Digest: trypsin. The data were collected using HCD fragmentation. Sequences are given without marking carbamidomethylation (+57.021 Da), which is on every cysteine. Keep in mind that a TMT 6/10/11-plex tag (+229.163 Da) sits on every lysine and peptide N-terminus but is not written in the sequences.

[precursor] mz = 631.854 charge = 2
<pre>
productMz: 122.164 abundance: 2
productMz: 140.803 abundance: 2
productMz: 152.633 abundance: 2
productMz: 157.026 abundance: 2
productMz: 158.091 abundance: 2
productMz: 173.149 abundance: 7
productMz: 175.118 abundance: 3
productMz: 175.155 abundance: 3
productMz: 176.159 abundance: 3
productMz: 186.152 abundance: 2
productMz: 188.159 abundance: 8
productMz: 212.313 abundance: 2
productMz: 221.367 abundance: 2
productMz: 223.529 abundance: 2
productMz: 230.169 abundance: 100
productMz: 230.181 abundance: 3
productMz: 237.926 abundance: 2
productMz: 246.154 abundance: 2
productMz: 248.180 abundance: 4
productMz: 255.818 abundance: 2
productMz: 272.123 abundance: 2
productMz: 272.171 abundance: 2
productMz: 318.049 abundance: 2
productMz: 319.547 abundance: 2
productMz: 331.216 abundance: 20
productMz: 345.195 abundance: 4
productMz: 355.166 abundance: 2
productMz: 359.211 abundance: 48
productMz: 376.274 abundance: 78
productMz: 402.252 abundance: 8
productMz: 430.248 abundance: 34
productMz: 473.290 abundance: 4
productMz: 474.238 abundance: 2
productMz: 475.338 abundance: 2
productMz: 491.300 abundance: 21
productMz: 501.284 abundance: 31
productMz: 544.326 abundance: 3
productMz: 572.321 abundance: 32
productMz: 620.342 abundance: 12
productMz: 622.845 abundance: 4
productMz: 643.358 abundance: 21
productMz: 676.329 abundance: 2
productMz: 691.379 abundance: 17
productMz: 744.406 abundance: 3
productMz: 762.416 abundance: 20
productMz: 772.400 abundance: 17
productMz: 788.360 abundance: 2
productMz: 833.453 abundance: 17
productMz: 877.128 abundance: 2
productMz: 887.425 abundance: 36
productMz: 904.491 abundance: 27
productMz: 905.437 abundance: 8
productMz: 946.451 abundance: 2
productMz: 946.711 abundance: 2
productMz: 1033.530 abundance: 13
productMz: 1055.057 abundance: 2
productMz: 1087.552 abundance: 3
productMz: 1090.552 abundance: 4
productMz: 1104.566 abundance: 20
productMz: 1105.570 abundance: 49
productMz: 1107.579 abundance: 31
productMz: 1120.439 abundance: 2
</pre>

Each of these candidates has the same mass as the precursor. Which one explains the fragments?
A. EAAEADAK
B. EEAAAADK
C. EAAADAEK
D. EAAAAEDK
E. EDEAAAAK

D.

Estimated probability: 0.99
Identified fragments: cleaved tag (230.169), int. AAE (272.123), a1 (331.216), b1 (359.211), y1 (376.274), a2 (402.252), b2 (430.248), a3 (473.290), y2 (491.300), b3 (501.284), a4 (544.326), b4 (572.321), y3 (620.342), p-H2O^2+ (622.845), b5 (643.358), y4 (691.379), y5-H2O (744.406), y5 (762.416), b6 (772.400), y6 (833.453), b7 (887.425), y7 (904.491)